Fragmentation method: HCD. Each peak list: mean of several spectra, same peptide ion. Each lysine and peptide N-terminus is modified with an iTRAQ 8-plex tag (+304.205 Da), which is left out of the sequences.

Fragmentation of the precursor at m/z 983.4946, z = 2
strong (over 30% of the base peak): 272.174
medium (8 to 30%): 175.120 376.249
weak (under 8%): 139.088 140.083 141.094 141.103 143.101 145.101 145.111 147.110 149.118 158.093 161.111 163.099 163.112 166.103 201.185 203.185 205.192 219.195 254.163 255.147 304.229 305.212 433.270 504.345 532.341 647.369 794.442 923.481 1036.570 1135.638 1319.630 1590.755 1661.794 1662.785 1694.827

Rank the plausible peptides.
AGVDFEIVNNESDPR
Match confidence: 99%
Next best: none in contention

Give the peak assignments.
272.174 y2 | 175.120 y1 | 376.249 b1 | 255.147 y2-NH3 | 647.369 b4 | 923.481 b6 | 433.270 b2 | 1694.827 b13 | 532.341 b3 | 1036.570 b7 | 305.212 intact tag | 254.163 y2-H2O | 158.093 y1-NH3 | 504.345 a3 | 1319.630 y11 | 1590.755 y14 | 794.442 b5 | 1135.638 b8

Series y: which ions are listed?
y1, y2, y11 and y14.

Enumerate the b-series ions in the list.
b1, b2, b3, b4, b5, b6, b7, b8 and b13.